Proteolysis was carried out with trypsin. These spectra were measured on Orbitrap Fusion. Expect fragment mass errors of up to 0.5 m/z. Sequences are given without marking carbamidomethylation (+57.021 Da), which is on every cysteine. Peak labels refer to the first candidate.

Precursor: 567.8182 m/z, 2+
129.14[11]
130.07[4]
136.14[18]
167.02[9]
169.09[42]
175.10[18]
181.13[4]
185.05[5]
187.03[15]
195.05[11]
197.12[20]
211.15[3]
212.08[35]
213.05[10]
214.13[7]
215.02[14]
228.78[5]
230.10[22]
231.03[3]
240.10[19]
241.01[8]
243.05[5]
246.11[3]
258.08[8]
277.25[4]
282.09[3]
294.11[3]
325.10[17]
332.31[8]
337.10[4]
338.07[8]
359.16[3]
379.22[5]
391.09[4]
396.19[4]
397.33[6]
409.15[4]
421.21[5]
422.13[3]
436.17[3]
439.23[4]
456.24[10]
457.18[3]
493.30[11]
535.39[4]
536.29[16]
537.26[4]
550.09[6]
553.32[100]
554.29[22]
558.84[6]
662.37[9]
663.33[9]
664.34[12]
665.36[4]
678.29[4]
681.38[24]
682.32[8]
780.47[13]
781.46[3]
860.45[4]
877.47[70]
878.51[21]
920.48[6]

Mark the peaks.
y5 at 553.32, y8 at 877.47, y6 at 681.38, a2 at 230.10, y5 13C at 554.29, y8 13C at 878.51, b2-H2O at 240.10, y1 at 175.10, y5-NH3 at 536.29, y7 at 780.47, y6-NH3 at 664.34, y4 at 456.24, y6-H2O at 663.33, b6-NH3 at 662.37, b2 at 258.08, b3-NH3 at 338.07, y6 13C at 682.32, p-H2O 2+ at 558.84, y5 2+ at 277.25, b3-H2O at 337.10, y8-NH3 at 860.45, y6-NH3 13C at 665.36, y5-NH3 13C at 537.26, b4-H2O at 436.17, y2 at 246.11, y3 at 359.16, y7 13C at 781.46, y4 13C at 457.18

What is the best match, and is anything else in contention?
QEPVQPPLAR (secure)

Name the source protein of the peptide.
Family with sequence similarity 110, member A (Fam110a, A0A8I5ZVL3), residues 226 to 235.